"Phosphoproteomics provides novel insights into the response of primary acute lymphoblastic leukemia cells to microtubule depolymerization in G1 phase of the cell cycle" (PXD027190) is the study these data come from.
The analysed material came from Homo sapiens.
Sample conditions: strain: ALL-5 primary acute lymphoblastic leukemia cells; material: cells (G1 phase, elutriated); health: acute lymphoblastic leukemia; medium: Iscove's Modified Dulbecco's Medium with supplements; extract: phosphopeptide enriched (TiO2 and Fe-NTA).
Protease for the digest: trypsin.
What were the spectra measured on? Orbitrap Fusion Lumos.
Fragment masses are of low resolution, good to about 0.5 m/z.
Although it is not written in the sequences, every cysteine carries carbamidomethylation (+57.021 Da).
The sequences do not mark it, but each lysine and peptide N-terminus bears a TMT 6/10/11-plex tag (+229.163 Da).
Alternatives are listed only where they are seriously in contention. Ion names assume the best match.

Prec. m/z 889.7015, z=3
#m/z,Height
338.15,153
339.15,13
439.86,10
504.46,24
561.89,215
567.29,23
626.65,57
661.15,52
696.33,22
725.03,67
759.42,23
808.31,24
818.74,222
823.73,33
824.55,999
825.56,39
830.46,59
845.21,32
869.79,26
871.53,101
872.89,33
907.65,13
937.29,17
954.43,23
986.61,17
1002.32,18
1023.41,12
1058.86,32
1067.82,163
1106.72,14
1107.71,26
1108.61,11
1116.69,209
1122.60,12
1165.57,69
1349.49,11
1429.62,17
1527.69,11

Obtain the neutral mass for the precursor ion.
The m/z less the proton mass (1.00728), all multiplied by 3, is 2666.083 Da.

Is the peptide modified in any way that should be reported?
Modified: yes (phosphorylation on S7 and phosphorylation on S9).

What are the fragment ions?
338.15 y2, 567.29 y4, 696.33 y5, 954.43 y7, 504.46 b4(2+), 1122.60 b5, 561.89 b5(2+), 626.65 b6(2+), 1165.57 b14(2+), 1023.41 y8-H3PO4, 661.15 b7-H3PO4(2+), 725.03 b8-H3PO4(2+), 872.89 b10-H3PO4(2+), 1058.86 b13-H3PO4(2+), 1116.69 b14-H3PO4(2+)

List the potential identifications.
QYKEDES[+79.9663]QS[+79.9663]EEENDYR, 99%

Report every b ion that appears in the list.
b4, b5, b6 and b14.

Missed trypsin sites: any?
Missed after K3; count 1.